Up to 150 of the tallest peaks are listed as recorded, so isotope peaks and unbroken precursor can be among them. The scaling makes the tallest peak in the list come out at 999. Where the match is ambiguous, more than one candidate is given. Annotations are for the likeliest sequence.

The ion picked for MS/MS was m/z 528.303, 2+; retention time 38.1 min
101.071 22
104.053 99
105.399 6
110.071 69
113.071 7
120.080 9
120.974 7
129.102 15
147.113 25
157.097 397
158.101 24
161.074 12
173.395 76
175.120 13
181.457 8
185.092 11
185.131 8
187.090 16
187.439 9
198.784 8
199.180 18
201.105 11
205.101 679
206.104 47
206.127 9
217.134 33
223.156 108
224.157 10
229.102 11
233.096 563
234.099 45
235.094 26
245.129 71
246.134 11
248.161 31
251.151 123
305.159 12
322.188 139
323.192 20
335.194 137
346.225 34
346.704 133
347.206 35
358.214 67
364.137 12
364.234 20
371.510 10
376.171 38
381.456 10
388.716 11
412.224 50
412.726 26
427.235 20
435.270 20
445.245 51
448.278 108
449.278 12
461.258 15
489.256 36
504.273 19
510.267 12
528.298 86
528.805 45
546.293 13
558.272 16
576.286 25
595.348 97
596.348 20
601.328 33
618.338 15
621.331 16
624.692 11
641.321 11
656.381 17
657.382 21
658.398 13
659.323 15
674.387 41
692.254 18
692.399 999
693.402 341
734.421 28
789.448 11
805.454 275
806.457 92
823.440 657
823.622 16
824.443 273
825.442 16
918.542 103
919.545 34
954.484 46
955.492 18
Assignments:
y1 +R 175.120
y2 +F 322.188
y5 +LAD 621.331
y7 +LA 805.454
y8 +L 918.542
b2 +HL 251.151
b3 +L 364.234
b4 +A 435.270
b7 +LAD 734.421
y2-NH3 305.159
b3-H2O 346.225
a2 223.156
Imm-H 110.071
Imm-F 120.080
a2 iso1 224.157
y2 iso1 323.192
y7 iso1 806.457
y8 iso1 919.545
Best hit: HLLALADFR (0.99)
PTMs: none; Chemical formula: C49H78N14O12; Calculated monoisotopic mass: 1054.5924 Da; Share of listed intensity explained: 16%; Bonds covered: 6 of 8; Taxon: Ferrimicrobium acidiphilum; Stretches of unproven order: L5-D7
Probable co-eluting peptide: TMMPFLSTK [z=2] - y1 147.113, b2 233.096, y2 248.161, y3 335.194, b3 364.137, y4 448.278, y5 595.348, y6 692.399, y7 823.440, y8 954.484

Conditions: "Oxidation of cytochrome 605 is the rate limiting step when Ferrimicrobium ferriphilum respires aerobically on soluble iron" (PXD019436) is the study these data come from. This one is from Ferrimicrobium acidiphilum DSM 19497. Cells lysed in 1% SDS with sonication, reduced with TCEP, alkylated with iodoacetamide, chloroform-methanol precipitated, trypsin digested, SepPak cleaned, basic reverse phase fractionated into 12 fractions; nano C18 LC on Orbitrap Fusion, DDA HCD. Sample conditions: run type: fraction series; strain: DSM 19497; material: cells; fraction: basic reverse phase fraction 02. Digestion: trypsin. The mass spectrometer used was Orbitrap Fusion, with HCD as the fragmentation method.